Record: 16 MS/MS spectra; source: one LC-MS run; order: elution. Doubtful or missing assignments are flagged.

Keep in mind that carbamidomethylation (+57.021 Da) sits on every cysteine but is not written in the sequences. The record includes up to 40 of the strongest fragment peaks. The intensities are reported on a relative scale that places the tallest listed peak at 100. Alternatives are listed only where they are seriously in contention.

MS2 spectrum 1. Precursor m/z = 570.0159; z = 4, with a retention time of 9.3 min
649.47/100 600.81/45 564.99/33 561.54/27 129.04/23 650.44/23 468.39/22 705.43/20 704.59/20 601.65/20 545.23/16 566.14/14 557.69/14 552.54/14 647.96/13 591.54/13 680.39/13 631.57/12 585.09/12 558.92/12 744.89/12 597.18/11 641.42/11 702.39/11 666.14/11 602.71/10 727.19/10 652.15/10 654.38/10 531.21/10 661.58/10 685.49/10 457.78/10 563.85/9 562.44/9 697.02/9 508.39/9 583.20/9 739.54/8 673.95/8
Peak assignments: 468.39 = y8++, 552.54 = y10++, 600.81 = y11++, 649.47 = y12++, 705.43 = b9
Top hit: GGNSSASSGM[Oxidation]QPPPAHQHASLSR
Estimated probability: 90%
Theoretical neutral mass: 2276.0352 Da
From protein: Kismet, isoform C (kis, B7Z002)
Position in protein: 4188-4210

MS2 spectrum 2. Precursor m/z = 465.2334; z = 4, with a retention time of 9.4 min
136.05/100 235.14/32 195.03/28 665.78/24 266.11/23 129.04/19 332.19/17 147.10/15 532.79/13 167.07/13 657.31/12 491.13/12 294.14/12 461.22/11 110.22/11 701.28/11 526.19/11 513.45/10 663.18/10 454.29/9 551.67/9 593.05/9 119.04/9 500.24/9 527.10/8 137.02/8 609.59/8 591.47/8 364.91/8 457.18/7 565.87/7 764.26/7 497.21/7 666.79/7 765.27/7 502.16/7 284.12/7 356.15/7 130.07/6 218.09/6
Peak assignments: 110.22 = immonium H, 129.04 = y1-H2O, 136.05 = immonium Y, 147.10 = y1, 218.09 = y2, 235.14 = a2, 332.19 = y3, 457.18 = b4, 491.13 = b9++, 500.24 = a5, 526.19 = y5, 532.79 = y15+++, 663.18 = y6, 665.78 = y12++, 701.28 = y13++, 764.26 = y7
Top hit: YVGHAPNQNLTHGHNAK
Estimated probability: 99%
Theoretical neutral mass: 1856.9030 Da
From protein: Paired amphipathic helix protein Sin3a (Sin3A, A0A0B4K765)
Position in protein: 813-829

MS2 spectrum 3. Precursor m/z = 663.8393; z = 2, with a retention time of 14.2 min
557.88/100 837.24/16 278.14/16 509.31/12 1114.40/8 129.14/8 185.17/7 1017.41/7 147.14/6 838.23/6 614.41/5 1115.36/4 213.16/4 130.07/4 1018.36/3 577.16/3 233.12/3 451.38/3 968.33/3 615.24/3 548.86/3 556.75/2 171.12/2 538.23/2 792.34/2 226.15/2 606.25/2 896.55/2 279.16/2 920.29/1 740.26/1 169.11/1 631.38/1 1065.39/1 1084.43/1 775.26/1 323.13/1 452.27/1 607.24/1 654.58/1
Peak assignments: 129.14 = y1-H2O, 147.14 = y1, 185.17 = a2, 213.16 = b2, 278.14 = y2, 509.31 = y9++, 548.86 = y10-H2O++, 557.88 = y10++, 577.16 = y5, 614.41 = y11++, 1017.41 = y9, 1018.36 = y9 isotope, 1114.40 = y10, 1115.36 = y10 isotope
Top hit: VLPPQQSPSDMK
Estimated probability: 99%
Theoretical neutral mass: 1325.6649 Da
From protein: Homeotic protein female sterile (fs(1)h, P13709)
Position in protein: 1599-1610

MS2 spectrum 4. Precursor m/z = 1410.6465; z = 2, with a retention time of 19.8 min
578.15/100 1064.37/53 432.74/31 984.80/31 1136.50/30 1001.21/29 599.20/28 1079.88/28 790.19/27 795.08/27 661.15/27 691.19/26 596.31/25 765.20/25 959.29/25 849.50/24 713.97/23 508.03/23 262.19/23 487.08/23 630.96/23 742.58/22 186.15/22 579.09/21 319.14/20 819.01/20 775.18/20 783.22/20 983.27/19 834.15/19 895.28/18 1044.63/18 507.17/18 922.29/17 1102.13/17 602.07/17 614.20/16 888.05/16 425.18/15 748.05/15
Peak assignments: 262.19 = y2, 319.14 = y3, 507.17 = y5, 578.15 = y6, 579.09 = y6 isotope, 691.19 = b8 or y7, 748.05 = b9, 849.50 = y9, 1064.37 = y11
Top hit: ASTGGDDSGANAGGAAPGSLAATNASIATSGDK
Estimated probability: 90%
Theoretical neutral mass: 2819.2806 Da
From protein: Smrter, isoform G (Smr, M9PGZ8)
Position in protein: 1398-1430

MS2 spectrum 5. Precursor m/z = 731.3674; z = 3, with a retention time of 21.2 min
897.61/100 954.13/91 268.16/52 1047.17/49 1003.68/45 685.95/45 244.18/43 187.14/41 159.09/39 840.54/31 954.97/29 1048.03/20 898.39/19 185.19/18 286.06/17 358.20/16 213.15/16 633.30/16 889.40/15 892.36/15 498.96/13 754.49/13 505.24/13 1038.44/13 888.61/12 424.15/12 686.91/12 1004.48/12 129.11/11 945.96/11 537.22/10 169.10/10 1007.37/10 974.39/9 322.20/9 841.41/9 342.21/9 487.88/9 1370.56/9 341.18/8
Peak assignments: 129.11 = y1-H2O, 159.09 = a2, 169.10 = b2-H2O, 187.14 = b2, 244.18 = y2, 268.16 = b3-H2O, 286.06 = b3, 341.18 = y3-NH3, 358.20 = y3, 505.24 = y4, 537.22 = b11++, 633.30 = y5, 685.95 = y12++, 754.49 = y13++, 840.54 = y15++, 888.61 = y16-H2O++, 892.36 = y7, 897.61 = y16++, 954.13 = y17++, 1003.68 = y18++, 1038.44 = y19-NH3++ or y19-H2O++, 1047.17 = y19++, 1370.56 = y12
Top hit: VSVLNGDHPGPVQCVQFNPK
Estimated probability: 99%
Theoretical neutral mass: 2191.0844 Da
From protein: WD repeat-containing protein 82 (Wdr82, Q9VLN1)
Position in protein: 276-295

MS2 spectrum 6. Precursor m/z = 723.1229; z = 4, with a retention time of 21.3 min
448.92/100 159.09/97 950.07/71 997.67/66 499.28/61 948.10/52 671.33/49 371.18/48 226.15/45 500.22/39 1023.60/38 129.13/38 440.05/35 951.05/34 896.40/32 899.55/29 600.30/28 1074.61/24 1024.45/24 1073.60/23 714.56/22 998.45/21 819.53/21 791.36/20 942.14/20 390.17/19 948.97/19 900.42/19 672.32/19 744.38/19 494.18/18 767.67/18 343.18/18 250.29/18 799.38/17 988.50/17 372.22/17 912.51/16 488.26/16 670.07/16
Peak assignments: 129.13 = b2++, 250.29 = y4++, 448.92 = y8++, 499.28 = y4, 600.30 = y5, 671.33 = y6, 672.32 = y6 isotope, 744.38 = b6, 799.38 = y7, 896.40 = y8, 912.51 = b16++, 948.10 = b17++, 988.50 = b18-H2O++, 997.67 = b18++, 1073.60 = y20++ or b9
Top hit: KQPQYVPTMPNSSHLDAVPQATPINR
Estimated probability: 90%
Theoretical neutral mass: 2888.4603 Da
From protein: GH08712p (Snr1, Q24090)
Position in protein: 112-137

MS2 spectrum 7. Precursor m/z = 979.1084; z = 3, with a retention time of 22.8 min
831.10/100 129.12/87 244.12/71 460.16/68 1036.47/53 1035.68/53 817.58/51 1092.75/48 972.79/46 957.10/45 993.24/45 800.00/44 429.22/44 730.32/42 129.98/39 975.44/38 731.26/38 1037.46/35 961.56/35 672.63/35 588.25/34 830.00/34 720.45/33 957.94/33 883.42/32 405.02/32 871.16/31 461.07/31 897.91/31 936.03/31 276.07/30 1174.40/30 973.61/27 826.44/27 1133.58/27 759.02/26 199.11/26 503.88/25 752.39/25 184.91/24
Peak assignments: 129.12 = y1-H2O, 184.91 = b2, 276.07 = y2, 460.16 = y4 or b4, 588.25 = y5, 730.32 = y7, 752.39 = b6, 883.42 = y18++, 957.10 = y19++, 1036.47 = y21++, 1092.75 = y22++, 1133.58 = y12, 1174.40 = b23++ or y23++
Top hit: LADCEYLSAFDGNQSMGSASTAAKPSEK
Estimated probability: 90%
Theoretical neutral mass: 2934.3012 Da
From protein: E3 ubiquitin-protein ligase Ufd4 (Ufd4, Q9VL06)
Position in protein: 1388-1415

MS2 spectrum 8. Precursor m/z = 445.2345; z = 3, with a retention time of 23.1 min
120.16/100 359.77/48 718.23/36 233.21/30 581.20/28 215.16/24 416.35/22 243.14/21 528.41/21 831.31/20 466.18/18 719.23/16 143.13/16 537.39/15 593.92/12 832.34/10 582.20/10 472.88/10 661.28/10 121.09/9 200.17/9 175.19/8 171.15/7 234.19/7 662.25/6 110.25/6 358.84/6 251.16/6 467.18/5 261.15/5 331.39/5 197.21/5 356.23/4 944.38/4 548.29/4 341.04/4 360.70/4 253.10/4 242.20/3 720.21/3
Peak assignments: 120.16 = immonium F, 175.19 = y1, 233.21 = a2, 243.14 = b2-H2O, 261.15 = b2, 359.77 = y5++, 416.35 = y6++, 466.18 = y3, 467.18 = y3 isotope, 472.88 = y7++, 528.41 = y8-H2O++, 537.39 = y8++, 581.20 = y4, 582.20 = y4 isotope, 593.92 = y9++, 718.23 = y5, 719.23 = y5 isotope, 831.31 = y6, 832.34 = y6 isotope, 944.38 = y7
Top hit: FLEILHDYQR
Estimated probability: 99%
Theoretical neutral mass: 1332.6826 Da
From protein: Paired amphipathic helix protein Sin3a (Sin3A, A0A0B4K765)
Position in protein: 593-602

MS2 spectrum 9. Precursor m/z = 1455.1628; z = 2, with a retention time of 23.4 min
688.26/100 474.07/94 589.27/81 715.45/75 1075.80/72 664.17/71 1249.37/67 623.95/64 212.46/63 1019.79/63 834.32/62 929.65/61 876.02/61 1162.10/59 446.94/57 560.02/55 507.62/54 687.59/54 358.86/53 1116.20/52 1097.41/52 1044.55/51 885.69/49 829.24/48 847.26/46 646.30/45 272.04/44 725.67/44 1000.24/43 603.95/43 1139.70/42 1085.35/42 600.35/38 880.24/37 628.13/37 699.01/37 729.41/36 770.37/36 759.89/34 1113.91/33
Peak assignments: 272.04 = b3-H2O, 474.07 = b5, 589.27 = y5, 628.13 = b7-NH3, 829.24 = b9-H2O, 847.26 = b9, 1249.37 = y11
Top hit: SDSALGNDSVVDGSDIKTEADEDTAELR
Estimated probability: 60%
Other contenders: something unlisted, 40%

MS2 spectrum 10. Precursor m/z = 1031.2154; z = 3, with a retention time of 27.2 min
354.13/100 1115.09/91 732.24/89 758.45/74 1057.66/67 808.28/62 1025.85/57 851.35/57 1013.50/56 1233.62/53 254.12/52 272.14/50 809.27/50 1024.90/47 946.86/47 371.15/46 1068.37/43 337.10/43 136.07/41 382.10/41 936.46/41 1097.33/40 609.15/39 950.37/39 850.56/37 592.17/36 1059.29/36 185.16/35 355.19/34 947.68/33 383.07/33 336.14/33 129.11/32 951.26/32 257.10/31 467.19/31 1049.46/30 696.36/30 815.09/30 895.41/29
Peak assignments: 272.14 = b3, 371.15 = b4, 696.36 = a7, 732.24 = b15++, 758.45 = y13++, 808.28 = y7, 815.09 = y14++, 850.56 = y15++, 936.46 = y8, 1049.46 = y9, 1233.62 = y23++
Top hit: ASIVQQPDGQSPIAAIPQLQIQPSPQHSR
Estimated probability: 90%
Theoretical neutral mass: 3090.6210 Da
From protein: Transcriptional coactivator yorkie (yki, Q45VV3)
Position in protein: 107-135

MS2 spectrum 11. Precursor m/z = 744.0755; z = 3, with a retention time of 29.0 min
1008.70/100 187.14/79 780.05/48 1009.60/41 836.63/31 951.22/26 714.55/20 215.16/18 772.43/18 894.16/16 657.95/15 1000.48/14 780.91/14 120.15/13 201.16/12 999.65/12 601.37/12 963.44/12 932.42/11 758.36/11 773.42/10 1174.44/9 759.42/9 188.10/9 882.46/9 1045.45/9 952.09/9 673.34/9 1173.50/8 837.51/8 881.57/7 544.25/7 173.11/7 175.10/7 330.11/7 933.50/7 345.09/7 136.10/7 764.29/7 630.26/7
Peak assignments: 173.11 = b4++, 345.09 = b4, 673.34 = b8, 758.36 = b19++, 999.65 = y10
Top hit: MAAAGVTAKAGGGTSAAAASLIRAR
Estimated probability: 90%
Theoretical neutral mass: 2229.2012 Da
From protein: Uncharacterized protein FLJ37310 (Q8N1X5)
Position in protein: 1-25

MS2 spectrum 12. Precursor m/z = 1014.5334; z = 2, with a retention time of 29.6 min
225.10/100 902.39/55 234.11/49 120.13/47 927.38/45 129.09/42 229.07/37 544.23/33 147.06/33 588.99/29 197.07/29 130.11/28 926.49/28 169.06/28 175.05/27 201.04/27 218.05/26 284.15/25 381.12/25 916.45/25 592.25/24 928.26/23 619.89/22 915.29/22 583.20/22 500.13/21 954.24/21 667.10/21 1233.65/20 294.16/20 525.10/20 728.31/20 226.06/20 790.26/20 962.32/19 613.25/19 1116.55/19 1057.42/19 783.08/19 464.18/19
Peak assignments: 120.13 = immonium F, 129.09 = y1-H2O, 147.06 = y1, 197.07 = a2, 201.04 = y2-NH3, 218.05 = y2, 225.10 = b2, 294.16 = a3, 464.18 = y4, 592.25 = y5, 619.89 = b11++, 783.08 = b14++, 790.26 = y7, 902.39 = y16++, 1233.65 = y11
Top hit: SHPVSTWSVEQVVQFVAK
Estimated probability: 90%
Theoretical neutral mass: 2027.0476 Da
From protein: EG:100G10.6 protein (Lint-O, O76866)
Position in protein: 368-385

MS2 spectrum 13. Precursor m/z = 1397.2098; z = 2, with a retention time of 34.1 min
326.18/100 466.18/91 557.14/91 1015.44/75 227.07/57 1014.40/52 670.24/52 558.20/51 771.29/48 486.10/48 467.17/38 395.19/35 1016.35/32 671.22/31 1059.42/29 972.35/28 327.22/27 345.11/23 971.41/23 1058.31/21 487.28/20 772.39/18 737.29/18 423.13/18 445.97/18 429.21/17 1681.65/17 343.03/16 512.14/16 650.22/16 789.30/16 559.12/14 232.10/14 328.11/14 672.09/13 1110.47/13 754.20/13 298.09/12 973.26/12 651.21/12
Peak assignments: 227.07 = b2, 298.09 = a3, 326.18 = b3, 423.13 = y3, 486.10 = b4, 487.28 = b4 isotope, 557.14 = b5, 650.22 = y6, 670.24 = b6, 737.29 = y7, 771.29 = b7, 772.39 = b7 isotope, 971.41 = y9, 1014.40 = b9, 1058.31 = y10
Top hit: [Acetyl]-ALVCALTNEVPETPVVSPHSGAVFEK
Estimated probability: 90%
Theoretical neutral mass: 2792.4055 Da
From protein: Pre-mRNA-processing factor 19 (Prp19, Q7KLW9)
Position in protein: 2-27

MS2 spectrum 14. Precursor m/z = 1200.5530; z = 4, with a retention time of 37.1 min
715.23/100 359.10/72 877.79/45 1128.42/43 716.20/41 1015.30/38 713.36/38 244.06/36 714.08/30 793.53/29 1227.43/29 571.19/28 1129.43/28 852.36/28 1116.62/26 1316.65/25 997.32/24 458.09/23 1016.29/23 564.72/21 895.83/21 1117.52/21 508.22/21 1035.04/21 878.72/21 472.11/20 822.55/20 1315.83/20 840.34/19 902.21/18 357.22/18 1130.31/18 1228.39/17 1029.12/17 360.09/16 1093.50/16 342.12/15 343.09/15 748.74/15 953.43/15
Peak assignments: 244.06 = y2-H2O, 472.11 = y4-NH3, 508.22 = b8++, 564.72 = b9++, 713.36 = y12++, 714.08 = b5, 715.23 = y6, 716.20 = y6 isotope, 748.74 = y13++, 793.53 = b13++, 822.55 = y14++, 852.36 = y7, 877.79 = y22+++, 895.83 = y15++, 902.21 = b7, 953.43 = y16++ or y24+++, 997.32 = b8-H2O, 1015.30 = b8, 1016.29 = b8 isotope, 1029.12 = b17++, 1116.62 = y18++, 1128.42 = b9, 1129.43 = b9 isotope, 1227.43 = b10, 1228.39 = b10 isotope, 1315.83 = y22++
Top hit: CWTHETSLLVDQDIENDLPATEYYDFFAPDFTLHPEINSR
Estimated probability: 90%
Theoretical neutral mass: 4798.1810 Da
From protein: Histone deacetylase (HDAC3, Q9VNC2)
Position in protein: 311-350

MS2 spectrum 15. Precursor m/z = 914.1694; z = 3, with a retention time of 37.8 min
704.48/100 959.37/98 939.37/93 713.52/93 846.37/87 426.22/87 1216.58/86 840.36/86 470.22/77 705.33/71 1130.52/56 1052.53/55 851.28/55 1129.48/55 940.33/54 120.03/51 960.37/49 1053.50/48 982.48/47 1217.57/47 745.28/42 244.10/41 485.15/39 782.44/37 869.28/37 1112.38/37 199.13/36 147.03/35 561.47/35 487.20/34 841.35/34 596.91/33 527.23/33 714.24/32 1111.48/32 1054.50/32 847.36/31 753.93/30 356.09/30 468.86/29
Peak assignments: 147.03 = y1, 199.13 = b2 or b4++, 244.10 = y4++, 356.09 = y3-NH3, 487.20 = y4, 596.91 = b13-H2O++, 704.48 = b15-H2O++, 713.52 = b15++, 745.28 = y6, 753.93 = b16-H2O++, 782.44 = b17-H2O++, 840.36 = b9, 841.35 = b9 isotope, 846.37 = y7, 847.36 = y7 isotope, 939.37 = b10, 940.33 = b10 isotope, 959.37 = y8, 960.37 = y8 isotope, 1052.53 = b11, 1216.58 = y11, 1217.57 = y11 isotope
Top hit: TPTPTTGLAVISANTVGSLLTEENLIK
Estimated probability: 90%
Theoretical neutral mass: 2739.4906 Da
From protein: Protein split ends (spen, Q8SX83)
Position in protein: 4144-4170

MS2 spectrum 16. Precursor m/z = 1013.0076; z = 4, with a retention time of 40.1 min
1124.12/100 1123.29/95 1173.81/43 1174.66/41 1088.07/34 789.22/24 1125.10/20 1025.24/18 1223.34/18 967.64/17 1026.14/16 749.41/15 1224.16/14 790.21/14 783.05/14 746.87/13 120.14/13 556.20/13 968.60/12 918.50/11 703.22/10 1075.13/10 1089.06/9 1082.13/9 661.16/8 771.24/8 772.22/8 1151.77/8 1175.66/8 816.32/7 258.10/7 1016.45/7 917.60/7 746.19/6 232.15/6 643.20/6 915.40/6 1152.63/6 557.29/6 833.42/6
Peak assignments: 120.14 = immonium F, 232.15 = y2, 258.10 = b3-NH3, 643.20 = b7-H2O, 661.16 = b7, 749.41 = y20+++, 771.24 = b8-H2O, 783.05 = y21+++, 789.22 = b8, 790.21 = b8 isotope, 816.32 = y7-NH3, 833.42 = y7, 967.64 = y17++, 1025.24 = y18++, 1088.07 = y29+++, 1123.29 = y20++, 1173.81 = y21++, 1223.34 = y22++
Top hit: GCGSADLQPCLGQFLVTPVDVTSRPSSCLINFLLNGR
Estimated probability: 90%
Theoretical neutral mass: 4047.9969 Da
From protein: Protein asunder (Asun, Q9VEX5)
Position in protein: 333-369

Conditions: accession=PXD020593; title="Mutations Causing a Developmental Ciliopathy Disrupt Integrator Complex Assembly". The study's record names Drosophila melanogaster and Homo sapiens. Sample details: strain: S2. The digest was prepared with trypsin. Instrument for these spectra: Orbitrap Fusion. Fragments were measured at unit resolution, so match them within 0.5 m/z.